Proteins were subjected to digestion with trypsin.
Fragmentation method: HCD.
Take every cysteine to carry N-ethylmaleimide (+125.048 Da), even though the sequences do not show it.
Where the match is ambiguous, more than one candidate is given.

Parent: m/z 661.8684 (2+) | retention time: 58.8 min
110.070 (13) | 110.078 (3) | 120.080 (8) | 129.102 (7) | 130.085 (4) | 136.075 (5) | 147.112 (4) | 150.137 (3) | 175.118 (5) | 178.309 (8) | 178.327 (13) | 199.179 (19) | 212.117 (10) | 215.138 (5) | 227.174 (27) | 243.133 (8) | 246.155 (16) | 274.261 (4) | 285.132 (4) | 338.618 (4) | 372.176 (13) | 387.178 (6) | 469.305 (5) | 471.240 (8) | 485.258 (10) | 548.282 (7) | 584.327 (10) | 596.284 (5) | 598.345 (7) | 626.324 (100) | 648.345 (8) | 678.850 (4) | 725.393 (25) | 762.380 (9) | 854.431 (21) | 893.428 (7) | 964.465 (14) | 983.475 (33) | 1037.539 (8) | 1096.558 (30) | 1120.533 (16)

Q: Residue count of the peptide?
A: Number of residues: 12.

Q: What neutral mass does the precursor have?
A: Subtract 1.00728 from the m/z and multiply the result by 2: 1321.722 Da.

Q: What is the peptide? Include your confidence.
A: ILIEEVPAPDAR
Assignment confidence: high

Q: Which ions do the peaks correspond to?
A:
- 175.118: y1+
- 246.155: y2+
- 626.324: y6+
- 725.393: y7+
- 854.431: y8+
- 983.475: y9+
- 1096.558: y10+
- 227.174: b2+
- 469.305: b4+
- 598.345: b5+
- 199.179: a2+
- 215.138: int. IE-CO
- 243.133: int. IE
- 372.176: int. IEE
- 471.240: int. IEEV
- 485.258: int. LIEE

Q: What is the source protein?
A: DH domain-containing protein (AAT19DRAFT_12643, A0A2T0AGV6, Rhodotorula toruloides), residues 583 to 594; it is shared, with other genes numbering 2.

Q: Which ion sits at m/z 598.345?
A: m/z 598.345 is identified as b5+, representing the first 5 residues (ILIEE), charge 1+.

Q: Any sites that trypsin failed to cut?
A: None were missed.

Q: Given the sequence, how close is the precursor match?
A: A theoretical m/z of 661.8694 puts the error at -1.4 ppm.